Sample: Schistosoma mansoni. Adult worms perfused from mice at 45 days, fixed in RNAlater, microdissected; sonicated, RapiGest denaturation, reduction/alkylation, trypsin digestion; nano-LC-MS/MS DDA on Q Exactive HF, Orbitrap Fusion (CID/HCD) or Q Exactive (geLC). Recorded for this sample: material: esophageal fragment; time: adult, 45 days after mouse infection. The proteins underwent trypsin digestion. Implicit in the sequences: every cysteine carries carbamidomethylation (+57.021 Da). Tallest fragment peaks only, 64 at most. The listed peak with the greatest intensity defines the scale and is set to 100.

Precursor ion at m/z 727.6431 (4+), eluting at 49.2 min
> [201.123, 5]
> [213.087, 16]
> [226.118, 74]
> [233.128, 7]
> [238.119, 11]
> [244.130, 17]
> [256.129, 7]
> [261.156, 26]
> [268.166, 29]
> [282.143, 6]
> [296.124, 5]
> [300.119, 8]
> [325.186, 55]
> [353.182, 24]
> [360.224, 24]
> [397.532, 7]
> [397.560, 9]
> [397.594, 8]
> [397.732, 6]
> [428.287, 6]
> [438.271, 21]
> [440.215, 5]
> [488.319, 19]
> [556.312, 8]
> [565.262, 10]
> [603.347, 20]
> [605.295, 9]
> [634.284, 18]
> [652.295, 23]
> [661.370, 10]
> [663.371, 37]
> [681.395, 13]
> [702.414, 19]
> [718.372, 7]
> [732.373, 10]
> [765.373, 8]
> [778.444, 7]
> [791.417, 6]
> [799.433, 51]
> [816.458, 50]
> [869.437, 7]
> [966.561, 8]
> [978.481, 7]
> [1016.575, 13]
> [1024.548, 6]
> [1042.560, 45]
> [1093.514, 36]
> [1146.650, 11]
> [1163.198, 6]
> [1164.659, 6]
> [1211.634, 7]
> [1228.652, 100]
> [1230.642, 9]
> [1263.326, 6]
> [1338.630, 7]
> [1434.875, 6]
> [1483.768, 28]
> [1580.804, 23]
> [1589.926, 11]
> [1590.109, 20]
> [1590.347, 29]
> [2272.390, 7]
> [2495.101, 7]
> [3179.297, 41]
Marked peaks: 1228.652 = y11, 325.186 = internal PQV, 799.433 = y7-NH3, 816.458 = y7, 268.166 = b3-H2O, 1483.768 = y14, 261.156 = y2, 353.182 = internal PPSA, 360.224 = y3, 438.271 = internal LPQV, 603.347 = y5, 488.319 = y4, 702.414 = y6, 244.130 = y2-NH3, 681.395 = internal PQVIKD, 1016.575 = y9, 238.119 = internal PSA-H2O, 1146.650 = b11-H2O, 565.262 = internal PPSAPD, 966.561 = b9, 300.119 = internal PDS, 256.129 = internal PSA, 1211.634 = y11-NH3, 1164.659 = b11, 282.143 = internal PPS
Rank 1: ATLPQVIKDPTYPPSAPDSINVDKVNK
Certainty: high
Monoisotopic mass: 2906.5389 Da
Mass error: +1.5 ppm
Intensity explained: 51%
Backbone bonds with an ion: 11 of 26
Observed mass: 2906.543 Da
Order not shown by the fragments: A1-D9, P10-T11, Y12-P13, P14-A16, P17-D18, S19-I20, N26-K27